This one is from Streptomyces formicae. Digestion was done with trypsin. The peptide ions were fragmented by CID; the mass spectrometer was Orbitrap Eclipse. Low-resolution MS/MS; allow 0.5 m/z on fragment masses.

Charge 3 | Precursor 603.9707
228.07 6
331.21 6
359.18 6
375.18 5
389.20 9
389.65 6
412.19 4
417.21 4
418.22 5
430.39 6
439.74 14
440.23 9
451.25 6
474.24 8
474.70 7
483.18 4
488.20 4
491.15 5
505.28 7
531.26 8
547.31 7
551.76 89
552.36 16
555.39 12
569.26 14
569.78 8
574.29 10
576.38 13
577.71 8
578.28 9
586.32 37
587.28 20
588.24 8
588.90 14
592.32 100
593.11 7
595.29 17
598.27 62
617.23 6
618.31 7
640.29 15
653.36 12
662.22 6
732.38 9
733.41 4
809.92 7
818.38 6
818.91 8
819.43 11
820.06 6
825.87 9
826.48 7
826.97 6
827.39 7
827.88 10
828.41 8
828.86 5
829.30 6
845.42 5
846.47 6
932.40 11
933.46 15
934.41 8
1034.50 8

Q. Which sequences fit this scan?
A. (+304.21)-GYDHTSIDEIAER
Posterior probability: 0.99

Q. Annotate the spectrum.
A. 375.18 y3 | 488.20 y4 | 617.23 y5 | 732.38 y6 | 845.42 y7 | 932.40 y8 | 640.29 b3 | 389.20 b4(2+) | 439.74 b5(2+) | 483.18 b6(2+) | 818.38 b12(2+) | 828.41 y7-NH3 | 598.27 precursor-H2O(3+) | 733.41 y6 iso1

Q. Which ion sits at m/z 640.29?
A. Ion b3 is the peak at m/z 640.29: the first 3 residues (GYD), charge 1+.

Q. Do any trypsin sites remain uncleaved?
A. No, none.

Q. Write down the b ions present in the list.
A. b3, b4, b5, b6 and b12.